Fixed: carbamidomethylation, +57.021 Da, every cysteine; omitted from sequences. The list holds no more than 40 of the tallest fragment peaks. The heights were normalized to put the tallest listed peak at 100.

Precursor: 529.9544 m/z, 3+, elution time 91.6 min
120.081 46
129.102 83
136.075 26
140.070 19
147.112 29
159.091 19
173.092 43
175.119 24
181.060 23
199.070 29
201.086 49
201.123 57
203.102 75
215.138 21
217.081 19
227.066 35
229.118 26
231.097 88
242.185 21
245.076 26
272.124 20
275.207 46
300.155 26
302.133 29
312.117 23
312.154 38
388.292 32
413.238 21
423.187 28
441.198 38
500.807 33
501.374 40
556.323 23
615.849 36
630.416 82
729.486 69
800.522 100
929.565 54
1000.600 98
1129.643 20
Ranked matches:
#1 EDITEAEAVELLKK (confident, 99%)
Modifications: none
Calculated mass: 1586.8403 Da
Intensity explained: 83%
Bond coverage: 12 of 13
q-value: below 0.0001
Observed mass: 1586.841 Da
Order taken from the database: E1-D2
Peak assignments:
129.102,y1-H2O
147.112,y1
173.092,EA-CO internal
201.086,EA internal
201.123,DI-CO internal
203.102,TE-CO internal
215.138,IT internal
217.081,a2
227.066,b2-H2O
229.118,DI internal
231.097,TE internal
242.185,LK internal
245.076,b2
272.124,AEA internal
275.207,y2
300.155,EAV internal
302.133,TEA internal
388.292,y3
413.238,AVEL internal
441.198,b4-H2O
500.807,y9++
501.374,y4
556.323,y10-H2O++
615.849,y11++
630.416,y5
729.486,y6
800.522,y7
929.565,y8
1000.600,y9
1129.643,y10

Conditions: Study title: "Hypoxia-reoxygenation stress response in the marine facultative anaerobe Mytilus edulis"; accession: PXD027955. In terms of species, the sample is from Mytilus edulis. Sample conditions: material: digestive gland mitochondria; extract: phosphoprotein enrichment; treatment: normoxic control. Cleaved with trypsin. Instrument of acquisition: Q Exactive.